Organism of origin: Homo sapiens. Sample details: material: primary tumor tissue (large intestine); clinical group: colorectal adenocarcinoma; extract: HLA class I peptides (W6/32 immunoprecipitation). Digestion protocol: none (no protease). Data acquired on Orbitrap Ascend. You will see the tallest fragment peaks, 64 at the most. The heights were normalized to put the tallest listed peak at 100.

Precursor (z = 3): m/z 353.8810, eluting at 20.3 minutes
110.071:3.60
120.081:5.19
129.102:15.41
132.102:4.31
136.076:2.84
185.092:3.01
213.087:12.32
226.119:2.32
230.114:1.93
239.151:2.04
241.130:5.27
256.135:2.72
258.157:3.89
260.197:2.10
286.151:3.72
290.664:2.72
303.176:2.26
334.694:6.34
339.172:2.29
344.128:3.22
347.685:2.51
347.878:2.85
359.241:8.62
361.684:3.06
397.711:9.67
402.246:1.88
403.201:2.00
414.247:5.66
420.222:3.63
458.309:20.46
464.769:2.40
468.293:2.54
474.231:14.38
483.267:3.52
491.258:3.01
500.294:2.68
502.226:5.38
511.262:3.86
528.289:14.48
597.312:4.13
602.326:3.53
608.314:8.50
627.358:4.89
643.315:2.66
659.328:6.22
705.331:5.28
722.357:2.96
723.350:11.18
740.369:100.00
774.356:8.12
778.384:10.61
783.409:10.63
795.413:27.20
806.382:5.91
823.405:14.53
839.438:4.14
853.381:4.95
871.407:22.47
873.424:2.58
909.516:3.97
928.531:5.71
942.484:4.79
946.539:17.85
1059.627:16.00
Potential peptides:
  TRTDKVRAL (fairly high, 90%)
Error: +1.4 ppm | Share of listed intensity explained: 17% | Cleavages seen: 5 of 8 | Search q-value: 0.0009 | Observed mass: 1058.621 Da
Peak labels: 132.102 y1, 241.130 b2-NH3, 258.157 b2, 347.878 precursor-H2O+++, 359.241 y3, 458.309 y4, 464.769 b8++, 474.231 b4, 602.326 b5, 928.531 b8, 1059.627 precursor
Probably co-isolated: REKNPDMVA, charge 3, m/z 353.85; its peaks: 286.151 b2, 414.247 b3, 528.289 b4, 740.369 b6, 871.407 b7